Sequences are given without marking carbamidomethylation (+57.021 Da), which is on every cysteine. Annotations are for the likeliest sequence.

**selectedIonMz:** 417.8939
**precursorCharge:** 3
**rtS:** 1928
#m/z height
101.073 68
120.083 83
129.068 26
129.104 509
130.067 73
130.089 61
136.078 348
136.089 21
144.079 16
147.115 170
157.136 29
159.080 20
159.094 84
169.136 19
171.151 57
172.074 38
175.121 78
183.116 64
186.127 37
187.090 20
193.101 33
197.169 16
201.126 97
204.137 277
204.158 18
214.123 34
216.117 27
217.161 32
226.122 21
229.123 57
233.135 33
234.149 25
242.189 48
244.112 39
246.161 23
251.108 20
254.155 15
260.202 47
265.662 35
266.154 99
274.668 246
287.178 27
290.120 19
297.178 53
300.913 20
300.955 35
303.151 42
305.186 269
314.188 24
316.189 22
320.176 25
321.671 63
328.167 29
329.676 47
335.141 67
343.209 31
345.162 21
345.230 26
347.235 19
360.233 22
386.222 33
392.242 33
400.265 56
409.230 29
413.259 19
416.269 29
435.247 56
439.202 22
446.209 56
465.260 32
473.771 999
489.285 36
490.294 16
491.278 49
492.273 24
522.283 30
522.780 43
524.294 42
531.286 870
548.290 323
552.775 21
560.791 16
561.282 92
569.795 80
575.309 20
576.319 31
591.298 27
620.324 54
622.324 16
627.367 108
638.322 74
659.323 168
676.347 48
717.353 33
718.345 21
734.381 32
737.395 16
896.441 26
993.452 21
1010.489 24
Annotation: 147.12 (y1 +K); 204.14 (y2 +G); 305.19 (y3 +T); 548.29 (y5 +GW); 676.35 (y6 +Q); 896.44 (y8 +GY); 1010.49 (y9 +N); 569.80 (y10(2+) +K); 242.19 (b2 +LK); 413.26 (b4 +NG); 576.32 (b5 +Y); 129.10 (y1-H2O); 130.09 (y1-NH3); 186.13 (y2-H2O); 287.18 (y3-H2O); 659.32 (y6-NH3); 329.68 (y6-H2O(2+)); 993.45 (y9-NH3); 560.79 (y10-H2O(2+)); 561.28 (y10-NH3(2+)); 335.14 (internal NGY); 345.16 (internal GWT); 101.07 (immonium Q); 136.08 (immonium Y); 159.09 (immonium W)
What it could be:
  LKNGYQGWTGK [0.99]
Mods: none
Elemental formula: C57H86N16O16
Mass error: +15.2 ppm
Explained intensity: 38%
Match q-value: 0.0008
From protein: Rhodanese-like domain-containing protein (RAK27_06245, A0AAW9JP61)
Protein's organism: Carnobacterium maltaromaticum

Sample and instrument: Sample details: material: bacterial cells; medium: meat simulation medium; time: exponential growth phase. The proteins were cleaved with trypsin. MS/MS on Q Exactive HF-X, fragmentation by HCD.